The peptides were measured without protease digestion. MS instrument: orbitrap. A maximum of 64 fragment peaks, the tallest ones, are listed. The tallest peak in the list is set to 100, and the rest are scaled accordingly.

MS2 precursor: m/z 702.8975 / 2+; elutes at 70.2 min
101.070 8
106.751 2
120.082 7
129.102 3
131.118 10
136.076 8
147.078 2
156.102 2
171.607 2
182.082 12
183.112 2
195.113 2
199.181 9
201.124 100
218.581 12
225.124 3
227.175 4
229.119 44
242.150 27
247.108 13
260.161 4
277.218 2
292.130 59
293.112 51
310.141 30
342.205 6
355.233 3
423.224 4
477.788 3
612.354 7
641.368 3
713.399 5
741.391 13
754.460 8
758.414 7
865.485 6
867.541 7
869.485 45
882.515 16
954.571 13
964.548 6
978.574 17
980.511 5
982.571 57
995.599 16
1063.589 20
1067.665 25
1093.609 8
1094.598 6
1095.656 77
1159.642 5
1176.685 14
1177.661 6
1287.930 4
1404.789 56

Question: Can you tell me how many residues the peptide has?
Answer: Length: 11 residues.

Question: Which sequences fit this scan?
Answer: DIINREKLLQY
ID confidence: 0.99

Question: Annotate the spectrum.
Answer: a2 201.124, b9 1095.656, y2-H2O 292.130, b8 982.571, parent 1404.789, y2-NH3 293.112, b7 869.485, b2 229.119, y2 310.141, internal LQ 242.150, a9 1067.665, y8 1063.589, y9 1176.685, a8 954.571, b6 741.391, y1 182.082, internal II-CO 199.181, Q immonium 101.070, Y immonium 136.076, b5 612.354, b3 342.205, a6 713.399, y9-NH3 1159.642, internal II 227.175, y3 423.224, internal LLQ 355.233